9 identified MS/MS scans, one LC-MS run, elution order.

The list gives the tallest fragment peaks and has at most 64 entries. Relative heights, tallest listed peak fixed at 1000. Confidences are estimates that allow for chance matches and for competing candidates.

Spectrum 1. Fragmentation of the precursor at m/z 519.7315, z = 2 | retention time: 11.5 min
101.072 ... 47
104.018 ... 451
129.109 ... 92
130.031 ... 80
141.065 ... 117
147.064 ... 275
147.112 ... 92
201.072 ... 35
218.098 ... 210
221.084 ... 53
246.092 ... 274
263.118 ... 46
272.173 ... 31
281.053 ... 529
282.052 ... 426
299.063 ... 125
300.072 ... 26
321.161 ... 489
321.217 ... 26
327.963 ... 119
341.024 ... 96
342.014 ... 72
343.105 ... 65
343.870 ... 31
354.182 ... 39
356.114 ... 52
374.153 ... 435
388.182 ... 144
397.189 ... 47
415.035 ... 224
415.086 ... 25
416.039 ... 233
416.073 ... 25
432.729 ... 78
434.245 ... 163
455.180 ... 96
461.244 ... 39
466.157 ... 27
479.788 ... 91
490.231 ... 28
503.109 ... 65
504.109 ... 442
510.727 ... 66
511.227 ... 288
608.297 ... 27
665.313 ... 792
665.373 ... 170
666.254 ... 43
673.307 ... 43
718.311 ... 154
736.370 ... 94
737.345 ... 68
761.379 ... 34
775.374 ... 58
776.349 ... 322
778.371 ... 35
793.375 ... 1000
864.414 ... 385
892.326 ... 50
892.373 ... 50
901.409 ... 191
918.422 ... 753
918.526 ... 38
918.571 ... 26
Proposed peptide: C[+71.0371]AQGC[+71.0371]IC[+71.0371]K
P(correct): 90%
Identified fragments: 101.072 -> Q immonium | 147.112 -> y1 | 218.098 -> a2 | 246.092 -> b2 | 321.161 -> y2 | 374.153 -> b3 | 397.189 -> y6^2+ | 434.245 -> y3 | 510.727 -> parent-H2O^2+ | 511.227 -> parent-NH3^2+ | 608.297 -> y4 | 665.313 -> y5 | 718.311 -> b6 | 776.349 -> y6-NH3 | 793.375 -> y6 | 864.414 -> y7

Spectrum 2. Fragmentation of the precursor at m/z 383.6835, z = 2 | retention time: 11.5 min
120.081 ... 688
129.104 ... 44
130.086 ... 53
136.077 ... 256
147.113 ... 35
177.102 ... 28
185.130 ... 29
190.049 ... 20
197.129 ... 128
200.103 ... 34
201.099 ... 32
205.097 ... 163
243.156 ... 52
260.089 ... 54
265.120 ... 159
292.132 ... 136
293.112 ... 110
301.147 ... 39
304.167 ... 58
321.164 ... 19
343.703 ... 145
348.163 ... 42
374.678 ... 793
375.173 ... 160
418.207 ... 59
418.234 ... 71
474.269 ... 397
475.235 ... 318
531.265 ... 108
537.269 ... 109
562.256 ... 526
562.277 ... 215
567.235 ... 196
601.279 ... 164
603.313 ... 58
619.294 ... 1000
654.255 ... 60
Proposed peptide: FGSGPC[+71.0371]K
P(correct): 90%
Protein match: Adipocyte plasma membrane-associated protein (APMAP, Q9HDC9)
Protein positions: 135-141
Identified fragments: 120.081 -> F immonium | 130.086 -> y1-NH3 | 147.113 -> y1 | 177.102 -> a2 | 205.097 -> b2 | 292.132 -> b3 | 301.147 -> y6-H2O^2+ | 321.164 -> y2 | 374.678 -> parent-H2O^2+ | 375.173 -> parent-NH3^2+ | 418.207 -> y3 | 475.235 -> y4 | 562.256 -> y5 | 601.279 -> y6-H2O | 619.294 -> y6

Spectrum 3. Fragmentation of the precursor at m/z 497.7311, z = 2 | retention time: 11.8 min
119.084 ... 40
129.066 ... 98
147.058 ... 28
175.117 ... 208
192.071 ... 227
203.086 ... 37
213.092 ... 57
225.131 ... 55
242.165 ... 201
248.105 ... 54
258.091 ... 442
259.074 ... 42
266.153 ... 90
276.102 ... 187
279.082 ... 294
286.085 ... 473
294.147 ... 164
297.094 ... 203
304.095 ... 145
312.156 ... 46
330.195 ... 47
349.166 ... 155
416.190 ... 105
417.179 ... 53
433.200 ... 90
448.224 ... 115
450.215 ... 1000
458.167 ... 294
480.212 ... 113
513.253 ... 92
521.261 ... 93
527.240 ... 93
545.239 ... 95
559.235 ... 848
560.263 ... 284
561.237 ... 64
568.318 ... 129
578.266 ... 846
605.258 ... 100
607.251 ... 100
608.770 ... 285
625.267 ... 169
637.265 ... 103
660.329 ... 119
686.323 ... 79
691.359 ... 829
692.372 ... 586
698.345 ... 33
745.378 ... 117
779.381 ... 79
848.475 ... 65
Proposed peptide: EC[+71.0371]LQTC[+71.0371]R
P(correct): 90%
Protein match: Protein AMBP (AMBP, P02760)
Protein positions: 276-282
Identified fragments: 175.117 -> y1 | 276.102 -> a2 | 286.085 -> b2-H2O | 304.095 -> b2 | 349.166 -> y2 | 417.179 -> b3 | 433.200 -> y6^2+ | 450.215 -> y3 | 545.239 -> b4 | 560.263 -> y4-H2O | 561.237 -> y4-NH3 | 578.266 -> y4 | 691.359 -> y5

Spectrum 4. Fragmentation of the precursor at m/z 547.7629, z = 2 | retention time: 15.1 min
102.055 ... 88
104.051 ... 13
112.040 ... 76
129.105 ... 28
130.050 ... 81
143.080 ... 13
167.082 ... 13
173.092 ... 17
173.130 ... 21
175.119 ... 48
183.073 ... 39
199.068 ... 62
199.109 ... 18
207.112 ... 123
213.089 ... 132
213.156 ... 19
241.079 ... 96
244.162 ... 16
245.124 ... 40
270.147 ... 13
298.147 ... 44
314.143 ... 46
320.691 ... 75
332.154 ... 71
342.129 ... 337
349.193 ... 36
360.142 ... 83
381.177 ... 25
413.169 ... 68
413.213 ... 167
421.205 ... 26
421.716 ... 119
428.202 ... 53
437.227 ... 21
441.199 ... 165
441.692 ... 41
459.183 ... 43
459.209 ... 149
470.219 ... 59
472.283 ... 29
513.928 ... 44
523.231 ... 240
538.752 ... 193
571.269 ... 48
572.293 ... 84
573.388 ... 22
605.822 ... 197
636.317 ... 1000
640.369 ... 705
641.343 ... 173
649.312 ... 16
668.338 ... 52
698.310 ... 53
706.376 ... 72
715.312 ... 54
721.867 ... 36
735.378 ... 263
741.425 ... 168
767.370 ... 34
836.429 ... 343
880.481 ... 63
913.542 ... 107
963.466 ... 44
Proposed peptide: [+42.0106]-SETVIC[+71.0371]SSR
P(correct): 90%
Protein match: Vasodilator-stimulated phosphoprotein (VASP, P50552)
Protein positions: 2-10
Identified fragments: 102.055 -> a1 | 130.050 -> b1 | 175.119 -> y1 | 241.079 -> b2-H2O | 245.124 -> y2-NH3 | 332.154 -> y3-NH3 | 342.129 -> b3-H2O | 360.142 -> b3 | 441.199 -> b4-H2O | 459.209 -> b4 | 523.231 -> y4 | 538.752 -> parent-H2O^2+ | 572.293 -> b5 | 636.317 -> y5 | 735.378 -> y6 | 836.429 -> y7

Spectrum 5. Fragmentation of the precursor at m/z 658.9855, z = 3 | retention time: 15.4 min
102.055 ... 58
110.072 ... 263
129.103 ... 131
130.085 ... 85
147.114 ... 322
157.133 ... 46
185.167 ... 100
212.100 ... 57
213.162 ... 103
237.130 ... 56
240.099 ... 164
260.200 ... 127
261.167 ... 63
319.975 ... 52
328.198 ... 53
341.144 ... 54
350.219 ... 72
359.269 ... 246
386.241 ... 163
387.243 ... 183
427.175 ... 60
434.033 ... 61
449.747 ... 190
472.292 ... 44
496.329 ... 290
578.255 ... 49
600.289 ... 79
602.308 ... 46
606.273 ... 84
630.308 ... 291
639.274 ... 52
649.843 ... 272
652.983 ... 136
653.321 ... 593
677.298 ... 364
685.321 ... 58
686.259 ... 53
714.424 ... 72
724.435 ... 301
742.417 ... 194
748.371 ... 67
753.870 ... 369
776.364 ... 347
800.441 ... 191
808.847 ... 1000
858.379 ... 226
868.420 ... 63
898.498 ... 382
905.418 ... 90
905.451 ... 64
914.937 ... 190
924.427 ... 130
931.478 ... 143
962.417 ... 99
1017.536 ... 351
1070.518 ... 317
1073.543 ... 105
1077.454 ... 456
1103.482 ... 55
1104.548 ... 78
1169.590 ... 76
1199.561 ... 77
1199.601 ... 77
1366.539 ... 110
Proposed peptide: [-17.0265]-QQTQHAVEGDC[+71.0371]DIHVLK
P(correct): 90%
Protein match: Alpha-2-HS-glycoprotein (AHSG, P12763)
Protein positions: 104-120
Identified fragments: 102.055 -> E immonium | 110.072 -> H immonium | 129.103 -> y1-H2O | 130.085 -> y1-NH3 | 147.114 -> y1 | 185.167 -> VL-CO internal | 212.100 -> a2 | 213.162 -> VL internal | 240.099 -> b2 | 260.200 -> y2 | 341.144 -> b3 | 350.219 -> IHV internal | 359.269 -> y3 | 449.747 -> y7^2+ | 496.329 -> y4 | 600.289 -> y10^2+ | 606.273 -> b5 | 652.983 -> parent-H2O^3+ | 677.298 -> b6 | 724.435 -> y6 | 748.371 -> a7 | 753.870 -> y13^2+ | 776.364 -> b7 | 808.847 -> b14^2+ | 858.379 -> b15^2+ | 868.420 -> y15^2+ | 898.498 -> y7 | 905.418 -> b8 | 962.417 -> b9 | 1070.518 -> y9 | 1077.454 -> b10 | 1199.561 -> y10 | 1366.539 -> b12

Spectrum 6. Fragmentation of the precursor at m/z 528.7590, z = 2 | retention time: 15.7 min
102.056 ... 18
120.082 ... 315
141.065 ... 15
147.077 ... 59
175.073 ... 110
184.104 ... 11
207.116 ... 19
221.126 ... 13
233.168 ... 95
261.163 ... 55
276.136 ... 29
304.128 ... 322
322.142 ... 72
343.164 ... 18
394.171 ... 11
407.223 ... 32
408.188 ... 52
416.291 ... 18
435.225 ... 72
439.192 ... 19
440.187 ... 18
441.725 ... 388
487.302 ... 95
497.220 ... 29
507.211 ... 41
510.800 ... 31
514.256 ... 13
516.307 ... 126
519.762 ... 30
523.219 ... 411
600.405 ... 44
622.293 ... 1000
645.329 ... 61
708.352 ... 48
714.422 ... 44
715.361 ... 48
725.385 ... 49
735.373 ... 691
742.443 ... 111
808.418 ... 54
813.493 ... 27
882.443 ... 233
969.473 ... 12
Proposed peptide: SSFLVDC[+71.0371]SK
P(correct): 90%
Protein match: Filamin-B (FLNB, O75369)
Protein positions: 2531-2539
Identified fragments: 120.082 -> F immonium | 147.077 -> a2 | 175.073 -> b2 | 233.168 -> FL-CO internal | 261.163 -> FL internal | 304.128 -> b3-H2O | 322.142 -> b3 | 408.188 -> y3 | 435.225 -> b4 | 441.725 -> y7^2+ | 523.219 -> y4 | 622.293 -> y5 | 735.373 -> y6 | 882.443 -> y7 | 969.473 -> y8

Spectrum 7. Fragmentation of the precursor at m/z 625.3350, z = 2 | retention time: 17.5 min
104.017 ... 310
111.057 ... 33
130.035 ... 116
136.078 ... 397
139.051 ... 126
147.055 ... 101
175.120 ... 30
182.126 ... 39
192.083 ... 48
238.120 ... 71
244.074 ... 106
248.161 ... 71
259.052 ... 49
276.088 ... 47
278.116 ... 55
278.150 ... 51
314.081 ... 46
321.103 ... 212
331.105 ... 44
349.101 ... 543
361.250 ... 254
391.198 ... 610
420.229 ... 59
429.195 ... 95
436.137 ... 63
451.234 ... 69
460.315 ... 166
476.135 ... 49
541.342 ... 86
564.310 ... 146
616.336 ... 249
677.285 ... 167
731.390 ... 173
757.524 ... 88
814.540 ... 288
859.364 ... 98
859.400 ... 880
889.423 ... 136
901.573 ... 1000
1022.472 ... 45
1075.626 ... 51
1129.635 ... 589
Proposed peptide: C[+71.0371]C[+71.0371]SGAIIVLTK
P(correct): 90%
Protein match: Pyruvate kinase PKM (PKM, P14618)
Protein positions: 423-433
Identified fragments: 248.161 -> y2 | 321.103 -> a2 | 349.101 -> b2 | 361.250 -> y3 | 436.137 -> b3 | 460.315 -> y4 | 616.336 -> parent-H2O^2+ | 677.285 -> b6 | 757.524 -> y7 | 814.540 -> y8 | 889.423 -> b8 | 901.573 -> y9 | 1075.626 -> y10

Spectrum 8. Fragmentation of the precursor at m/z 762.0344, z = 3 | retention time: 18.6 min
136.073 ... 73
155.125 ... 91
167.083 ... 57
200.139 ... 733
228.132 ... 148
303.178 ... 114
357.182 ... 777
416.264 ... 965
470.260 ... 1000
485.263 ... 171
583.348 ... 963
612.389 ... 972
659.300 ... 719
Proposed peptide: NIELIC[+71.0371]QENEGENDPVLQR
P(correct): 90%
Protein match: Microtubule-associated protein RP/EB family member 1 (MAPRE1, Q15691)
Protein positions: 223-241
Identified fragments: 200.139 -> a2 | 228.132 -> b2 | 303.178 -> y2 | 357.182 -> b3 | 416.264 -> y3 | 470.260 -> b4 | 583.348 -> b5 | 612.389 -> y5

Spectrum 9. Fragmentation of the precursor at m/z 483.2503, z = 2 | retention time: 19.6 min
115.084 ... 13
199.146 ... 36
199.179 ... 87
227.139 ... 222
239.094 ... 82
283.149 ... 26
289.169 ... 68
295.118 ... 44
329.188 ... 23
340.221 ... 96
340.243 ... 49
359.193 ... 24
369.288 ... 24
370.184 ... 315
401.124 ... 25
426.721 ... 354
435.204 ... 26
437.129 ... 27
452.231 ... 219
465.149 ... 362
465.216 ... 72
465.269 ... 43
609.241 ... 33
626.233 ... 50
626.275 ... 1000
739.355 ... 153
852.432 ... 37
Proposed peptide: [+42.0106]-ALLC[+71.0371]YNR
P(correct): 90%
Protein match: Cysteine and histidine-rich domain-containing protein 1 (CHORDC1, Q9UHD1)
Protein positions: 2-8
Identified fragments: 199.146 -> a2 | 227.139 -> b2 | 340.221 -> b3 | 370.184 -> y5^2+ | 426.721 -> y6^2+ | 435.204 -> y3-NH3 | 452.231 -> y3 | 609.241 -> y4-NH3 | 626.275 -> y4 | 739.355 -> y5 | 852.432 -> y6

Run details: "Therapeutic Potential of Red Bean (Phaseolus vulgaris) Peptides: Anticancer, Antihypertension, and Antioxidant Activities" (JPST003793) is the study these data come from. Biological source: Homo sapiens. The study isolated anticancer peptides from a pepsin hydrolysate of germinated red bean protein and identified RB-8 (LIIPATSTKFL) as active against colorectal and cervical cancer cells. Shotgun proteomics compared CaCO2 and SiHa cells treated with RB-8 at its IC50 for 24 h against untreated cells, in triplicate. Cells lysed in 0.5% SDS, acetone-precipitated, reduced (DTT), alkylated (iodoacetamide), trypsin-digested in solution; nanoLC on Acclaim PepMap C18, 30 min 5–55% acetonitrile gradient, Bruker impact II Q-TOF, CaptiveSpray ESI, CID MS/MS. Experimental condition: strain: SiHa (cervical carcinoma); material: cells; treatment: RB-8 peptide (LIIPATSTKFL); dose: 490.625 µg/mL; time: 24 h; medium: DMEM with 10% fetal bovine serum; method: nanoLC-Q-TOF shotgun proteomics. The digesting enzyme was trypsin.